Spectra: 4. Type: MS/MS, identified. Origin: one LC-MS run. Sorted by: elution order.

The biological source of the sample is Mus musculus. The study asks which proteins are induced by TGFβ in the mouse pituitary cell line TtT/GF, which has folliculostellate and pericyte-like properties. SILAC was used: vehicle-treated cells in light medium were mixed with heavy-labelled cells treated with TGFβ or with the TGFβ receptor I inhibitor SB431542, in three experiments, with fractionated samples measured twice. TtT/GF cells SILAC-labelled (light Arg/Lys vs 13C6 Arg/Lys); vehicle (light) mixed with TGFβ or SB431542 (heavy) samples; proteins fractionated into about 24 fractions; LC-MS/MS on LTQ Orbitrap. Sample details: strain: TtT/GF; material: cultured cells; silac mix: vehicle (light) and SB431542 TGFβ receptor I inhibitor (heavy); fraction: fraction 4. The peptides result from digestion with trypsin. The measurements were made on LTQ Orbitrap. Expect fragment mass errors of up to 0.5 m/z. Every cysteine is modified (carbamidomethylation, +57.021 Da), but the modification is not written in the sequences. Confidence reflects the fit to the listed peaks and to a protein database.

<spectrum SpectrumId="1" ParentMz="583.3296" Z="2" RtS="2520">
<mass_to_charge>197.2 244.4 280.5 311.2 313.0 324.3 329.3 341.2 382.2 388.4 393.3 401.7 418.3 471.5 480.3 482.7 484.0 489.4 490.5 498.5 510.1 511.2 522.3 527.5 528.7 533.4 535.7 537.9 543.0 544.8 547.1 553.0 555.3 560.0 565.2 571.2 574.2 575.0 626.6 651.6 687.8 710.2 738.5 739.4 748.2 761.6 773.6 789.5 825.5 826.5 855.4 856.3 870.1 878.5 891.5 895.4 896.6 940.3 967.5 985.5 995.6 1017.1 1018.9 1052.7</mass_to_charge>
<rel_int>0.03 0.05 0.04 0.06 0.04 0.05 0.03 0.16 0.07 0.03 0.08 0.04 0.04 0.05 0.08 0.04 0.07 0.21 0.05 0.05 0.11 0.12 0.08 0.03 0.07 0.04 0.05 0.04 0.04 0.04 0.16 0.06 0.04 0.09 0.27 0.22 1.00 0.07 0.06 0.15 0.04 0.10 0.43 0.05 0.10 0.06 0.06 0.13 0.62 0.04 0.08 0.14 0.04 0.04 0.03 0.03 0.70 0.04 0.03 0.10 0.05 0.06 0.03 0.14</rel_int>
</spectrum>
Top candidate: IGVASSEELVR(+6)
Posterior probability: 99%
What each peak is: 280.5 is y2, 341.2 is b4, 393.3 is y3, 489.4 is y9-H2O(2+), 522.3 is y4, 574.2 is prec-H2O(2+), 651.6 is y5, 738.5 is y6, 739.4 is y6 isotope, 773.6 is b8, 825.5 is y7, 826.5 is y7 isotope, 878.5 is y8-H2O, 896.6 is y8, 985.5 is b10, 995.6 is y9, 1052.7 is y10

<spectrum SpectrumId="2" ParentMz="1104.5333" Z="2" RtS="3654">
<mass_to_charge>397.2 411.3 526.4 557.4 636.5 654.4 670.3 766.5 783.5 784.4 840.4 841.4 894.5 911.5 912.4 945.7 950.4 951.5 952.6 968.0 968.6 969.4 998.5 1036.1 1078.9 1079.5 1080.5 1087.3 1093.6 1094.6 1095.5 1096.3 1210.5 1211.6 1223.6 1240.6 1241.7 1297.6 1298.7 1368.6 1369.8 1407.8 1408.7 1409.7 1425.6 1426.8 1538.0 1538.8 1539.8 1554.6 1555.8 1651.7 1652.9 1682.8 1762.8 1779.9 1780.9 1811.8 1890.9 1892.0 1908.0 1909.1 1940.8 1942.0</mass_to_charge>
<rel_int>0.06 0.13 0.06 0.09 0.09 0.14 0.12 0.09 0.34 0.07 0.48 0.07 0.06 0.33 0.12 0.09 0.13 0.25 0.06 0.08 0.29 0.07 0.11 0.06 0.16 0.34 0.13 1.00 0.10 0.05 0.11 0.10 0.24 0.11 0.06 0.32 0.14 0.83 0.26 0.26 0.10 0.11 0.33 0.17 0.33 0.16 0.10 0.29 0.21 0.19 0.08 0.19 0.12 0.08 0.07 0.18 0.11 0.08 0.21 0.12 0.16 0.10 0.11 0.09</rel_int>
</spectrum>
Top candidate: HYQQLLQSLEQGEQEESR(+6)
Posterior probability: 99%
What each peak is: 397.2 is y3, 411.3 is b3-H2O, 526.4 is y4, 557.4 is b4, 654.4 is y5, 670.3 is b5, 766.5 is b6-NH3, 783.5 is b6 or y6, 840.4 is y7, 841.4 is y7 isotope, 894.5 is b7-NH3, 911.5 is b7, 912.4 is b7 isotope, 945.7 is y16-H2O(2+), 950.4 is y8-H2O, 951.5 is y8-NH3, 952.6 is y8-NH3 isotope, 968.6 is y8, 969.4 is y8 isotope, 998.5 is b8, 1036.1 is y17(2+), 1093.6 is b9-H2O, 1095.5 is prec-H2O(2+), 1210.5 is y10, 1211.6 is y10 isotope, 1223.6 is b10-NH3, 1240.6 is b10, 1241.7 is b10 isotope, 1297.6 is y11, 1298.7 is y11 isotope, 1368.6 is b11, 1369.8 is b11 isotope, 1407.8 is b12-H2O or y12-H2O, 1408.7 is b12-NH3 or y12-NH3, 1425.6 is y12, 1426.8 is y12 isotope, 1538.8 is y13, 1539.8 is y13 isotope, 1554.6 is b13, 1555.8 is b13 isotope, 1651.7 is y14, 1652.9 is y14 isotope, 1682.8 is b14, 1762.8 is y15-NH3, 1779.9 is y15, 1780.9 is y15 isotope, 1811.8 is b15, 1890.9 is y16-NH3, 1892.0 is y16-NH3 isotope, 1908.0 is y16, 1909.1 is y16 isotope, 1940.8 is b16, 1942.0 is b16 isotope

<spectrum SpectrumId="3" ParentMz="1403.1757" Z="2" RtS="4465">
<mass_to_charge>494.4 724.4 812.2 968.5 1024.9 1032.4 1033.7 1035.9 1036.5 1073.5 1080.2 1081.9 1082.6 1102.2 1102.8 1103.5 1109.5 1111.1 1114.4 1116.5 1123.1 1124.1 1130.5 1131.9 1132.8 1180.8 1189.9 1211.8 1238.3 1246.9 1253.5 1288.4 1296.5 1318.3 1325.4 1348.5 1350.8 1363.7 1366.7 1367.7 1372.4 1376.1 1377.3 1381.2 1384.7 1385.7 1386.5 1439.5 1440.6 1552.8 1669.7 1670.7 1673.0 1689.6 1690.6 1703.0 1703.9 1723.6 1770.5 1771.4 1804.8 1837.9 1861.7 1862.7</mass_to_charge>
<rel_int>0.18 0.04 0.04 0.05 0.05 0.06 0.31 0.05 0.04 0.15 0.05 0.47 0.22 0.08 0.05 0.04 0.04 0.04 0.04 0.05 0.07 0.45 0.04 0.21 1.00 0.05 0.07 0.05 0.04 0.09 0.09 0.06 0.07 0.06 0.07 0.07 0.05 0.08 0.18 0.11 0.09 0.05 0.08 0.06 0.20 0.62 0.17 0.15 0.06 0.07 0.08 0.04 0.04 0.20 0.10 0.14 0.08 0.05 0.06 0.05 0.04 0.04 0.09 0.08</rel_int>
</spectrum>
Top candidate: LTVIDTPGFGDHINNENCWQPIMK(+6)
Posterior probability: 99%
What each peak is: 494.4 is y4, 968.5 is y7, 1033.7 is y17(2+), 1081.9 is y18(2+), 1082.6 is y8, 1116.5 is b11, 1132.8 is y19(2+), 1189.9 is y20(2+), 1246.9 is y21(2+), 1253.5 is b12, 1325.4 is y10, 1348.5 is b13-H2O, 1366.7 is b13, 1367.7 is b13 isotope, 1439.5 is y11, 1440.6 is y11 isotope, 1552.8 is y12, 1689.6 is y13, 1690.6 is y13 isotope, 1723.6 is b16, 1804.8 is y14, 1837.9 is b17, 1861.7 is y15, 1862.7 is y15 isotope

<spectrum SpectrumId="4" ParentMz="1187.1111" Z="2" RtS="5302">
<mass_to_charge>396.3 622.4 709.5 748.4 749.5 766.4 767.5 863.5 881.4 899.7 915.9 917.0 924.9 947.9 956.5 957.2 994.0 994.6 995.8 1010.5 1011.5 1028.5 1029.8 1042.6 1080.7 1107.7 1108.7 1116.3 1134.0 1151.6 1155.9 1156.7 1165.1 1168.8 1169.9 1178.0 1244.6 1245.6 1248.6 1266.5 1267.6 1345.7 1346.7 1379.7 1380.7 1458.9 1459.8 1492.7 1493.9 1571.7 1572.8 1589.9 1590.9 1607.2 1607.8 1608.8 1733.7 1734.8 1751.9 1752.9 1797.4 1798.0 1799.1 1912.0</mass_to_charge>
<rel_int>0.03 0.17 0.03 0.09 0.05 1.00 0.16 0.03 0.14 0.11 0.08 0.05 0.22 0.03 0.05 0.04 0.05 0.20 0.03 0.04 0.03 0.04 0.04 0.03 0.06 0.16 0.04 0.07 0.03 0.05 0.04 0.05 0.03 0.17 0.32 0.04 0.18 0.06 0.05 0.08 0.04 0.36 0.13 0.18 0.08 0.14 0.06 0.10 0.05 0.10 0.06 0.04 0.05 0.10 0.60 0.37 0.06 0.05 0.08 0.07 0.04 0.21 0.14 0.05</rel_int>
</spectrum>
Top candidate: AAATFNPELITHILDGSPENTR(+6)
Posterior probability: 99%
What each peak is: 396.3 is y3, 622.4 is y5, 709.5 is y6, 748.4 is y7-H2O, 749.5 is y7-H2O isotope, 766.4 is y7, 767.5 is y7 isotope, 863.5 is y8-H2O, 881.4 is y8, 899.7 is y16(2+), 924.9 is b18(2+), 956.5 is y17(2+), 994.6 is y9, 995.8 is y9 isotope, 1010.5 is b10-H2O, 1028.5 is b10, 1080.7 is y19(2+), 1107.7 is y10, 1108.7 is y10 isotope, 1116.3 is y20(2+), 1151.6 is y21(2+), 1244.6 is y11, 1245.6 is y11 isotope, 1248.6 is b12-H2O, 1266.5 is b12, 1267.6 is b12 isotope, 1345.7 is y12, 1346.7 is y12 isotope, 1379.7 is b13, 1380.7 is b13 isotope, 1458.9 is y13, 1459.8 is y13 isotope, 1492.7 is b14, 1493.9 is b14 isotope, 1571.7 is y14, 1572.8 is y14 isotope, 1589.9 is b15-H2O, 1590.9 is b15-NH3, 1607.8 is b15, 1608.8 is b15 isotope, 1751.9 is b17, 1752.9 is b17 isotope, 1798.0 is y16, 1799.1 is y16 isotope, 1912.0 is y17